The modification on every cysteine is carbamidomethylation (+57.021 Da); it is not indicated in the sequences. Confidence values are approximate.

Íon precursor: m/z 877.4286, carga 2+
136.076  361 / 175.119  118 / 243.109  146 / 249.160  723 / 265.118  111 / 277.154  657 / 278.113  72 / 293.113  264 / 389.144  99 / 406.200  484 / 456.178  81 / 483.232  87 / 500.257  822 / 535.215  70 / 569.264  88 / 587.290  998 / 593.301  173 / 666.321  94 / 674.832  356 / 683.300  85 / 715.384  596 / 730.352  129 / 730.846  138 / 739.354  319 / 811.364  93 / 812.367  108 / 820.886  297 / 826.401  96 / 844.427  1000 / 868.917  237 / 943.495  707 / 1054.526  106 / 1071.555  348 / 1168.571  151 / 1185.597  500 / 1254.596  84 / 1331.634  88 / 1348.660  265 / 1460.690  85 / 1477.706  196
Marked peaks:
136.08,imm Y
175.12,y1
243.11,NQ internal
249.16,a2
265.12,YE-CO internal
277.15,b2
278.11,YN internal
293.11,YE internal
406.20,b3
456.18,YEY internal
483.23,y4-NH3
500.26,y4
535.22,EYNQ internal
569.26,b4
587.29,y5
593.30,y10 2+
666.32,y11-NH3 2+
674.83,y11 2+
683.30,b5
715.38,y6
730.35,y12-H2O 2+
730.85,y12-NH3 2+
739.35,y12 2+
811.36,b6
812.37,y13-NH3 2+
820.89,y13 2+
844.43,y7
868.92,precursor-NH3 2+
943.50,y8
1054.53,y9-NH3
1071.56,y9
1168.57,y10-NH3
1185.60,y10
1254.60,b10
1331.63,y11-NH3
1348.66,y11
1477.71,y12
Peptide matches:
1. IYEYNQVEKSPNNR (0.99)
Mods: none; Molecular formula: C76H116N22O26; Monoisotopic mass: 1752.8431 Da; Backbone bonds with an ion: 11 of 13; Residues the ladder does not order: P11-N13

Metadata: Recorded for this sample: run type: standard. Tandem mass spectra were obtained by HCD. No biological sample was used; the peptides were synthesised.